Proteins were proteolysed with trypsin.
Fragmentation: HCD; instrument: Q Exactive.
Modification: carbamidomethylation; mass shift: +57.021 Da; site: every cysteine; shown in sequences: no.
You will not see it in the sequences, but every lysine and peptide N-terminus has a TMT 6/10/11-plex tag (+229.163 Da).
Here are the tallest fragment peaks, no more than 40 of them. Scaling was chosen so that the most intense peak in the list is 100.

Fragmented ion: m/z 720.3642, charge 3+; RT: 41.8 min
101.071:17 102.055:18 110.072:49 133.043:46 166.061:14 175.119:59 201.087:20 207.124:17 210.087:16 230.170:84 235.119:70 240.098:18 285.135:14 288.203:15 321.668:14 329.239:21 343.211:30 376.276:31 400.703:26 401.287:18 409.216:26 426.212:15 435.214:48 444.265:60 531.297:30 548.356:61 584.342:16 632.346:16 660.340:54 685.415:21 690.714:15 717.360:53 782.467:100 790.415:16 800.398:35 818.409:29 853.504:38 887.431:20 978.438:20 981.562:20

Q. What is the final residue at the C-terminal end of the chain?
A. The residue is arginine (R).

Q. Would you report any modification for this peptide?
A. No.

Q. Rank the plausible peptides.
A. VDSEGTCAEQAPHFLLR, probability 99%

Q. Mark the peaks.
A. y1 = 175.119 | y2 = 288.203 | y3 = 401.287 | y4 = 548.356 | y5 = 685.415 | y5 2+ = 343.211 | y6 = 782.467 | y7 = 853.504 | y8 = 981.562 | b1 = 329.239 | b2 = 444.265 | b3 = 531.297 | b4 = 660.340 | b5 = 717.360 | b6 = 818.409 | b7 = 978.438 | b6-H2O = 800.398 | a4 = 632.346 | a6 = 790.415 | AE internal = 201.087 | PH-CO internal = 207.124 | PH internal = 235.119 | HF internal = 285.135 | imm(Q) = 101.071 | imm(E) = 102.055 | imm(H) = 110.072 | imm(C(cam)) = 133.043 | tag ion = 230.170

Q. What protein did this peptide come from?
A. Obscurin (Obscn, A2AAJ9), residues 98 to 114.

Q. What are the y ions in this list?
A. y1, y2, y3, y4, y5, y6, y7 and y8.